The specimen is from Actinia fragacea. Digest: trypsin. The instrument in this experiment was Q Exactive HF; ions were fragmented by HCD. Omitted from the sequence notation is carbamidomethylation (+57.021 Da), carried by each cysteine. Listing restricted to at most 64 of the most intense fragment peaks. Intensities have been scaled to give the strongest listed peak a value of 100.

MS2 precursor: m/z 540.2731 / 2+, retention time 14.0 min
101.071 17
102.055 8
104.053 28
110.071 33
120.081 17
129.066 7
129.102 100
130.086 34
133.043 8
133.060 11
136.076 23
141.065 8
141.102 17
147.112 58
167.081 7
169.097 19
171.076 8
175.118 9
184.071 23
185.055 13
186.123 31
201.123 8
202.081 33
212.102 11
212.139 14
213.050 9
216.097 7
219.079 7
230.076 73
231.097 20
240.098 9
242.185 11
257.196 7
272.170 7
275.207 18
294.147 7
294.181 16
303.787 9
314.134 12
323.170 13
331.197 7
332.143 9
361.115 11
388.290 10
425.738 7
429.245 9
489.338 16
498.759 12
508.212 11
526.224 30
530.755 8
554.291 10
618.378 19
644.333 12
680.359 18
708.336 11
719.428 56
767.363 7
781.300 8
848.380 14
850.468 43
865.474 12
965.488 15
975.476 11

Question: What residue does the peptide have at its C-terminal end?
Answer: K = lysine.

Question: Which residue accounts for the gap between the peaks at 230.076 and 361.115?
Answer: Peak-to-peak difference 131.039; matches methionine (M), residue mass 131.040.

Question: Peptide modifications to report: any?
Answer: No, there is none to report.

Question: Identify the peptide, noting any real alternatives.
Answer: NDMTETLKK
Match confidence: almost certain
Not ruled out: -

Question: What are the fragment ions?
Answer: y1-18 129.102 | b2 230.076 | y1 147.112 | y6 719.428 | y7 850.468 | y1-17 130.086 | a2 202.081 | Imm-M 104.053 | y5 618.378 | y2 275.207 | y4 489.338 | y8 965.488 | internal TET-18 314.134 | b3 361.115 | y3 388.290 | internal TET 332.143 | b2-17 213.050 | Imm-E 102.055 | y7^2 425.738 | y2-18 257.196

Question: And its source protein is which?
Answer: Ribosome-binding protein 1-like (LOC116301044, A0A6P8IH09, Actinia tenebrosa), residues 263 to 271.

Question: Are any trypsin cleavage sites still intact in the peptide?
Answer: 1 (after K8).